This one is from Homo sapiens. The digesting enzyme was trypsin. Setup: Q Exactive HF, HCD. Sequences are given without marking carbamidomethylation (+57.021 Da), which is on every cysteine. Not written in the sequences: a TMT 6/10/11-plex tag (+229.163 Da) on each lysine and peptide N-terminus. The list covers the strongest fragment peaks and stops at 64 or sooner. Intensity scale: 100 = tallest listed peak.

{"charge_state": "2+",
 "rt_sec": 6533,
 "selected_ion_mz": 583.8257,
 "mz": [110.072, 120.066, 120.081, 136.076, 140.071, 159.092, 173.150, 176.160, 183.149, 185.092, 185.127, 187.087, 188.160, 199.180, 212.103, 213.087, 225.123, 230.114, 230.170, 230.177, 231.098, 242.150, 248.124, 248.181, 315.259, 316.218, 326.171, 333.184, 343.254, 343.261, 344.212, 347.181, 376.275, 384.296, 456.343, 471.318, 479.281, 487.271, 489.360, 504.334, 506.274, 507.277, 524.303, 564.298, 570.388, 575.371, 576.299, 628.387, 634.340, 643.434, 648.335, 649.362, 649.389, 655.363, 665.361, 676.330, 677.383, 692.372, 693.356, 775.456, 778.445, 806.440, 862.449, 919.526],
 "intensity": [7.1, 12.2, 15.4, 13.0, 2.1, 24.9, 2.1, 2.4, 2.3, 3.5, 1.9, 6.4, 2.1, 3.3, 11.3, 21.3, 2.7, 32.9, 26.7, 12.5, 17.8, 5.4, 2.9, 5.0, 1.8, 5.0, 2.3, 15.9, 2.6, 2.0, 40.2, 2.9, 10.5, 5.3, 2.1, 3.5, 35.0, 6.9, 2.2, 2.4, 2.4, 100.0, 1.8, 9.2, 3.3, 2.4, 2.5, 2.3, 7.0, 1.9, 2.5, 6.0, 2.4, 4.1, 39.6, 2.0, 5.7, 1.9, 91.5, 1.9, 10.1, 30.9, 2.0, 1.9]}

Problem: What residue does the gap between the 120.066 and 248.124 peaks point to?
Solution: The residue mass of glutamine (Q) is 128.059, which matches the gap of 128.058.

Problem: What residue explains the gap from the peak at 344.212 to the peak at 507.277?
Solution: The step is 163.065; tyrosine (Y) has residue mass 163.063 and matches it.

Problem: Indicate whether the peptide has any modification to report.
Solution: Negative.

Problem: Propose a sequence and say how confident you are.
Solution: {"NYWLLQT": 0.98}

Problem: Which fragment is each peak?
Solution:
507.277  b(2)
693.356  b(3)
344.212  b(1)
665.361  a(3)
479.281  a(2)
230.114  y(2)-H2O
806.440  b(4)
230.170  cleaved tag
159.092  immonium W
231.098  y(2)-NH3
136.076  immonium Y
120.066  y(1)
778.445  a(4)
242.150  int LQ
316.218  a(1)
248.124  y(2)
676.330  b(3)-NH3
919.526  b(5)

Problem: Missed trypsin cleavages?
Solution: No, none.

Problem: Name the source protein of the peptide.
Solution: Sugar transporter SWEET1 (SLC50A1, Q9BRV3), residues 215 to 221.